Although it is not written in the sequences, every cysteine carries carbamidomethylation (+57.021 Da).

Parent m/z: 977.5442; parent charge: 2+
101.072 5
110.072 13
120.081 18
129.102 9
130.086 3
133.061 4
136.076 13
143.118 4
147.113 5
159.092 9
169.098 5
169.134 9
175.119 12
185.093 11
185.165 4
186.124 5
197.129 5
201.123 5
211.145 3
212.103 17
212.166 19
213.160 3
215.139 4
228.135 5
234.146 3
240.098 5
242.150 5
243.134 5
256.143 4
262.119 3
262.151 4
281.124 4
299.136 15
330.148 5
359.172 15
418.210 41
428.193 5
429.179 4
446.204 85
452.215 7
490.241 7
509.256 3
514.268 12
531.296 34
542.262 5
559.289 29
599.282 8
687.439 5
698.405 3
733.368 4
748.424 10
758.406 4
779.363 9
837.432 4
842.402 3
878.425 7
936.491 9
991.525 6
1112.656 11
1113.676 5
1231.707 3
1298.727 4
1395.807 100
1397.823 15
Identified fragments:
ion	m/z
y_1	147.113
y_2	234.146
y_6	687.439
y_13	1395.807
y_13^2+	698.405
b_2	185.093
b_3	299.136
b_4	446.204
b_5	559.289
y_1-18	129.102
y_1-17	130.086
b_3-18	281.124
b_4-18	428.193
b_4-17	429.179
b_5-17	542.262
a_4	418.210
a_5	531.296
int PA	169.098
int VI-28	185.165
int SI	201.123
int IP	211.145
int PN	212.103
int VI	213.160
int QV	228.135
int IQ	242.150
int NF	262.119
int PNF	359.172
int PWGPA	509.256
immonium Q	101.072
immonium F	120.081
immonium W	159.092
Best candidate: SPNFIPWGPASIQVILSK [99%]
Monoisotopic mass: 1953.0724 Da | Intensity explained: 66% | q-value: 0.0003 | Protein match: Tubulin gamma chain (Tb03.27F10.510, D6XD01) | Taxon: Trypanosoma brucei

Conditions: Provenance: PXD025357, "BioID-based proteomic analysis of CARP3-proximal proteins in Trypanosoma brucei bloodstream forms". The analysed material came from Trypanosoma brucei. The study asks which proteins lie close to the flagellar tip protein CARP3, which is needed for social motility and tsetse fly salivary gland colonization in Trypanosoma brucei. Experimental condition: material: cells; time: bloodstream form. Digestion was done with trypsin. Tandem mass spectra were obtained on Q Exactive. Fragment peaks have been charge-reduced to 1+ wherever their charge could be determined.